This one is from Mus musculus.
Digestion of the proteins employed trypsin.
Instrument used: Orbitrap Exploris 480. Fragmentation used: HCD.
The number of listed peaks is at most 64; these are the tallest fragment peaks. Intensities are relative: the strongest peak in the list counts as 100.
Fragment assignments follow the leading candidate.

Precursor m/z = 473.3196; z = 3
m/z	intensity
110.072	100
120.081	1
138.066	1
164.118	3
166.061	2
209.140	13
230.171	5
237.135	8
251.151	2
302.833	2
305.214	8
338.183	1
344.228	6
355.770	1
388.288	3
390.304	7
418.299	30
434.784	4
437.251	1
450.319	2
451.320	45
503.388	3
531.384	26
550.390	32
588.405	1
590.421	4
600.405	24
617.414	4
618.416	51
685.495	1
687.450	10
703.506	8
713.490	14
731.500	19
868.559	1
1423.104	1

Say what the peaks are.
{"110.072": "imm(H)", "209.140": "int HV-CO", "237.135": "int HV", "251.151": "int IH", "305.214": "whole tag", "338.183": "int SIH", "344.228": "y3++", "390.304": "a1+", "418.299": "b1+", "434.784": "b5++", "437.251": "int SIHV", "451.320": "y1+", "503.388": "a2+", "531.384": "b2+", "550.390": "y2+", "590.421": "a3+", "600.405": "b3-H2O+", "618.416": "b3+", "687.450": "y3+", "703.506": "a4+", "713.490": "b4-H2O+", "731.500": "b4+", "868.559": "b5+"}

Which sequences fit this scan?
[+304.2071]-LISIHVK[+304.2071], probability 0.99

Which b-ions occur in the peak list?
b1, b2, b3, b4 and b5.

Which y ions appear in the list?
y1, y2 and y3.